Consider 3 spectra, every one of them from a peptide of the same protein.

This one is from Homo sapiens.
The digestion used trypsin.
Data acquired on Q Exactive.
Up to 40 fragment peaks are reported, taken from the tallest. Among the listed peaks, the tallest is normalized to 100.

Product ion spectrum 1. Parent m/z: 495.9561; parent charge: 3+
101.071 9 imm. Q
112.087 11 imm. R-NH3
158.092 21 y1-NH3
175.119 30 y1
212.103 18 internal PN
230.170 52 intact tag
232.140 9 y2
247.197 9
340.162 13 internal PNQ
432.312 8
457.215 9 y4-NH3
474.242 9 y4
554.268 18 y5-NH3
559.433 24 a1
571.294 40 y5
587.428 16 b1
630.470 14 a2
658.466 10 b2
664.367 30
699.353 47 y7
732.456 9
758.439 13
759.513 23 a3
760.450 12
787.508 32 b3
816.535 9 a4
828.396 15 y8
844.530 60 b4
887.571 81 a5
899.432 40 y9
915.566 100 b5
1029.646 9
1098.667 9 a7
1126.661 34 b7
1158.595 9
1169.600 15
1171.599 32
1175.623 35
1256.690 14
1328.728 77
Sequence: (tmt)-K(tmt)AEGAPNQGR (0.99)

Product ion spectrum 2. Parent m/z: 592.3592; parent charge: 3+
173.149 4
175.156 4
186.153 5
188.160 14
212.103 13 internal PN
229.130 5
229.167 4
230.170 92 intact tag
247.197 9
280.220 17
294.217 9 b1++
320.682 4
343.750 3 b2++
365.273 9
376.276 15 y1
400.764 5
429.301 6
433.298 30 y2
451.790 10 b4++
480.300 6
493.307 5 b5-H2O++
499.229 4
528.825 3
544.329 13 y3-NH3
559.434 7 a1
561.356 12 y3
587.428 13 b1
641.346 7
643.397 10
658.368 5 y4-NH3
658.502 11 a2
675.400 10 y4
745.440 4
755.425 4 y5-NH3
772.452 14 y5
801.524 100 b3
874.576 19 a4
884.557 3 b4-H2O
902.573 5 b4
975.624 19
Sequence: (tmt)-K(tmt)VDTTPNQGK(tmt) (0.99)

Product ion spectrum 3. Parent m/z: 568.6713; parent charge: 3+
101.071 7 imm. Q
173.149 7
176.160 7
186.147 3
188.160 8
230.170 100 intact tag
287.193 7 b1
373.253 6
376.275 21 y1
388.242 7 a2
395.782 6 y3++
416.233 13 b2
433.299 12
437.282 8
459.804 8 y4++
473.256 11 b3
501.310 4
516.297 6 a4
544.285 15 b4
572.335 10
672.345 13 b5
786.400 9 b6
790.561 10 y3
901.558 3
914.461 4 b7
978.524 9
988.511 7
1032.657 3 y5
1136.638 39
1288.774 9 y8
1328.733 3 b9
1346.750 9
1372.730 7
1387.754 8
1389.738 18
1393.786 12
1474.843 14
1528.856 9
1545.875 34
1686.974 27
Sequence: (tmt)-GEGAQNQGK(tmt)K(tmt) (0.99)

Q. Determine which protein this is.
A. Ribosome-binding protein 1 (RRBP1, Q9P2E9).

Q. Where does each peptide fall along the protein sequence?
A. KAEGAPNQGR (211-220), KVDTTPNQGK (271-280), GEGAQNQGKK (322-331).

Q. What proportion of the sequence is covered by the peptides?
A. Out of 1410 residues, 30; that is 2%.